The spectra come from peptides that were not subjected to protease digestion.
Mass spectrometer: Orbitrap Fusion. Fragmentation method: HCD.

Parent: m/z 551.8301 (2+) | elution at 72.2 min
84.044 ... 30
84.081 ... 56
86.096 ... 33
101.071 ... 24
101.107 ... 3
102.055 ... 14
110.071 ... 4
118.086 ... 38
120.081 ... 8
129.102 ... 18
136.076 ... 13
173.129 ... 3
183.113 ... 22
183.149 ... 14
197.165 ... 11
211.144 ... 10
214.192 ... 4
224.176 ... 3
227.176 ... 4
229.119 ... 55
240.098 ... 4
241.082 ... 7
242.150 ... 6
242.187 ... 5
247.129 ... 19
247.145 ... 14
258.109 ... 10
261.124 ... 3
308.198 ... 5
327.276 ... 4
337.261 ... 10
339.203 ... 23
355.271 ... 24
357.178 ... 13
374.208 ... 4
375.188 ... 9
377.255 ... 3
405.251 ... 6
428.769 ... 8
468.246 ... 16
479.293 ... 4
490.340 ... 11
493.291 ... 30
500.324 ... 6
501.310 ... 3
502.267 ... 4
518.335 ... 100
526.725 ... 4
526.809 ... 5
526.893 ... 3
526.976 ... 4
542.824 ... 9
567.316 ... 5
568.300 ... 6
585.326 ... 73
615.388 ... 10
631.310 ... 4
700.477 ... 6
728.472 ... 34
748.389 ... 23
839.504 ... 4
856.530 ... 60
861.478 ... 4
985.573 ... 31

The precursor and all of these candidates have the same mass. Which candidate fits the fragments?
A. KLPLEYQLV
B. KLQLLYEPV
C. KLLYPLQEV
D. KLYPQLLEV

C: KLLYPLQEV. How many b and y ions match? 5 for A, 5 for B, 16 for C and 9 for D.

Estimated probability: 0.99
Fragment assignments:
- y1+, 118.086
- y2+, 247.129
- y3+, 375.188
- y5+, 585.326
- y6+, 748.389
- y7+, 861.478
- b2+, 242.187
- b3+, 355.271
- b4+, 518.335
- b5+, 615.388
- b5++, 308.198
- b6+, 728.472
- b7+, 856.530
- b7++, 428.769
- b8+, 985.573
- b8++, 493.291
- y2-H2O+, 229.119
- y3-H2O+, 357.178
- y5-H2O+, 567.316
- y5-NH3+, 568.300
- b2-H2O+, 224.176
- b3-H2O+, 337.261
- b4-H2O+, 500.324
- b4-NH3+, 501.310
- b7-NH3+, 839.504
- a1+, 101.107
- a2+, 214.192
- a3+, 327.276
- a4+, 490.340
- a6+, 700.477
- precursor-H2O++, 542.824
- internal-PL-CO, 183.149
- internal-PL, 211.144
- internal-LL, 227.176
- internal-QE-H2O, 240.098
- internal-LQ, 242.150
- internal-QE, 258.109
- internal-YP, 261.124
- internal-PLQ, 339.203
- internal-LYP, 374.208
- internal-PLQE, 468.246
- internal-YPLQ, 502.267
- immonium E-H2O, 84.044
- immonium K-NH3, 84.081
- immonium L/I, 86.096
- immonium Q, 101.071
- immonium E, 102.055
- immonium Y, 136.076